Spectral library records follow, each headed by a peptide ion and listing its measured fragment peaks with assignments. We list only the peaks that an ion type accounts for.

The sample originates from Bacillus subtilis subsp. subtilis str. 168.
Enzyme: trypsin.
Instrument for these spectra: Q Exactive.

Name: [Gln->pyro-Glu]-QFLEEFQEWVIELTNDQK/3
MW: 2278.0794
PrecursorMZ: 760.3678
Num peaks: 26
102.056 16 imm. E
120.082 54 imm. F
129.103 24 y1-H2O
147.113 23 y1
159.092 79 imm. W
215.139 46 int LT
231.115 26 a2
241.081 13 int EE-H2O
243.137 91 int LE
258.110 28 int QE
258.145 23 y2-NH3
259.092 22 int EE
275.173 24 y2
276.134 30 int FQ
344.196 16 a3
372.188 69 b3
387.168 17 int EFQ-H2O
405.178 43 int EFQ
501.234 23 b4
504.244 30 y4
605.291 55 y5
630.283 22 b5
718.376 52 y6
847.417 65 y7
960.504 100 y8
1059.569 20 y9
Probability: 99%